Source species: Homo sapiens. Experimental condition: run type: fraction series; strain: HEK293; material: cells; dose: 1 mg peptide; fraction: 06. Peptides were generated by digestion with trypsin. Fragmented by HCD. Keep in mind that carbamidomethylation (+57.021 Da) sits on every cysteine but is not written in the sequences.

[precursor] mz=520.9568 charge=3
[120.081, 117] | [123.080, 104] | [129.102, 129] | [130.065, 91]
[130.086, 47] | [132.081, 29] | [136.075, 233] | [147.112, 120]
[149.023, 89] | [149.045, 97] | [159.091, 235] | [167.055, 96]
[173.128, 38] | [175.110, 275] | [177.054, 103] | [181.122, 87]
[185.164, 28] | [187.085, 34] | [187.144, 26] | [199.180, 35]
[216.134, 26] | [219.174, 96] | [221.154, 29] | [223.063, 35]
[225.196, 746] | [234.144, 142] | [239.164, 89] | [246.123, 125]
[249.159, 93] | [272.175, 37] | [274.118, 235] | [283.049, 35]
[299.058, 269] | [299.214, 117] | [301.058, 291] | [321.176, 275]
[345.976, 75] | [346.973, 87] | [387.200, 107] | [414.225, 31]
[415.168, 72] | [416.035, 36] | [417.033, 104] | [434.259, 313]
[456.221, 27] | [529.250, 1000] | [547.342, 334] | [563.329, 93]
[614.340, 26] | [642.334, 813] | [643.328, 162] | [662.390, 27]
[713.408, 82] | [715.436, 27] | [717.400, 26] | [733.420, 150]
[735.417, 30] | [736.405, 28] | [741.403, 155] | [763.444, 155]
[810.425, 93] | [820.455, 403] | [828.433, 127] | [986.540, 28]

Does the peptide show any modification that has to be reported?
Nope.

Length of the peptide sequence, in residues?
It contains 13 residues.

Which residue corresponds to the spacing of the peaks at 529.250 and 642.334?
The distance between the peaks is 113.084, which fits the residue mass of leucine or isoleucine (L/I), 113.084.

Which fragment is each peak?
y1 +K 147.112; y2 +S 234.144; y3 +S 321.176; y4 +L 434.259; y5 +I 547.342; y6 +W 733.420; y7 +S 820.455; b3 +RAW 414.225; b4 +D 529.250; b5 +L 642.334; b6 +V 741.403; b7 +S 828.433; y1-H2O 129.102; y1-NH3 130.086; y2-H2O 216.134; b7-H2O 810.425; a5 614.340; a6 713.408; internal SW-CO 246.123; internal SW 274.118; internal SWI 387.200; immonium W 159.091

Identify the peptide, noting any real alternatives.
1. RAWDLVSWILSSK [almost certain, 99%]